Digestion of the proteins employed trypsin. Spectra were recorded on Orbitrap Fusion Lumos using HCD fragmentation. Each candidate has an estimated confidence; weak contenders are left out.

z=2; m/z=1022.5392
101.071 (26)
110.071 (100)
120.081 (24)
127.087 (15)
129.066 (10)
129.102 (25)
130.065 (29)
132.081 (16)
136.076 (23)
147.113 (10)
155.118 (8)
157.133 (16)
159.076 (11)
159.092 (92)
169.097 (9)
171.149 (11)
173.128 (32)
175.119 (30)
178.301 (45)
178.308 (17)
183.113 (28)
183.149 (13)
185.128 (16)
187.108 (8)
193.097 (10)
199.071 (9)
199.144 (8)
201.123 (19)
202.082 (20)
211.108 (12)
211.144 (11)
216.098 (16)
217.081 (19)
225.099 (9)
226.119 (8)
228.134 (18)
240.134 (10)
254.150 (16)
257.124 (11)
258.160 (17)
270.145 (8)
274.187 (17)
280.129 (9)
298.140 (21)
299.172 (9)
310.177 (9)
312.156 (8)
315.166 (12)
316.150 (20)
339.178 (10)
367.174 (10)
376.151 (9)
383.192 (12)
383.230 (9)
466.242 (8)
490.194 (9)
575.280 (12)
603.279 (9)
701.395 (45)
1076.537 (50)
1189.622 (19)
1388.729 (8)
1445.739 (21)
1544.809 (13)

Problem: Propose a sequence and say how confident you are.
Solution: ALSEVVGAQLPYDNLAEVR, almost certain

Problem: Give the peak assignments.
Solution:
101.07 immonium Q
136.08 immonium Y
157.13 a2+
175.12 y1+
185.13 b2+
228.13 int. VGA
254.15 b3-H2O+
257.12 int. GAQ
274.19 y2+
298.14 int. SEV-H2O
299.17 int. NLA
316.15 int. SEV
376.15 int. PYD
383.19 b4-H2O+
490.19 int. PYDN
603.28 int. PYDNL
701.40 y6+
1076.54 y9+
1189.62 y10+
1388.73 y12+
1445.74 y13+
1544.81 y14+

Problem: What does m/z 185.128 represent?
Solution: The signal at m/z 185.128 corresponds to b2+, namely the first 2 residues (AL), charge 1+.